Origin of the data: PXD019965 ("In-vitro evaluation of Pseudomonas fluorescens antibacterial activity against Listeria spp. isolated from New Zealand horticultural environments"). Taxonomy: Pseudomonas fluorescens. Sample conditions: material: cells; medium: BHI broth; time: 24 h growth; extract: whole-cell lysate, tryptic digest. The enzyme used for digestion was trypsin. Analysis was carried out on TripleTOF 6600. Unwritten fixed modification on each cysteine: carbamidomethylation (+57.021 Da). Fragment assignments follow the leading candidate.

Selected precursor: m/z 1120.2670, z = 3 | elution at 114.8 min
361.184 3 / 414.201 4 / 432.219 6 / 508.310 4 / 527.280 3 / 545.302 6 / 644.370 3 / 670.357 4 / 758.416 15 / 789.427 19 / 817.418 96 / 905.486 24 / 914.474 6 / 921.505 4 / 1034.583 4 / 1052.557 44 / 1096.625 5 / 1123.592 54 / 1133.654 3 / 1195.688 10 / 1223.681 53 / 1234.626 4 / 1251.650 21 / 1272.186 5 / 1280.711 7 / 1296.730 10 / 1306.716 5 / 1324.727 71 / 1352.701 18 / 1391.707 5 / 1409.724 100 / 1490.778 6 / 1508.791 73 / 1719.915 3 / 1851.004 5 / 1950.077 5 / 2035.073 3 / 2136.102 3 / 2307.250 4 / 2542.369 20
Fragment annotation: y3 361.184 | y4 432.219 | y5 545.302 | y6 644.370 | y7 758.416 | y8 905.486 | y9 1052.557 | y10 1123.592 | y11 1251.650 | y12 1352.701 | y13 1409.724 | y14 1508.791 | y19 2035.073 | y20 2136.102 | y24 2542.369 | b6 670.357 | b7 817.418 | b8 914.474 | b11 1223.681 | b12 1324.727 | b17 1851.004 | b18 1950.077 | b22 2307.250 | y11-17 1234.626 | y13-18 1391.707 | y14-18 1490.778 | b12-18 1306.716 | b16-18 1719.915 | a7 789.427 | a11 1195.688 | a12 1296.730 | internal-PTSQ 414.201 | internal-PTSQI 527.280
Plausible peptides:
- VREDLGFPPLVTPTSQIVGTQAFFNVLAGER, secure, 99%
Formula: C153H240N40O45; Explained intensity: 96%; Cleavages seen: 17 of 30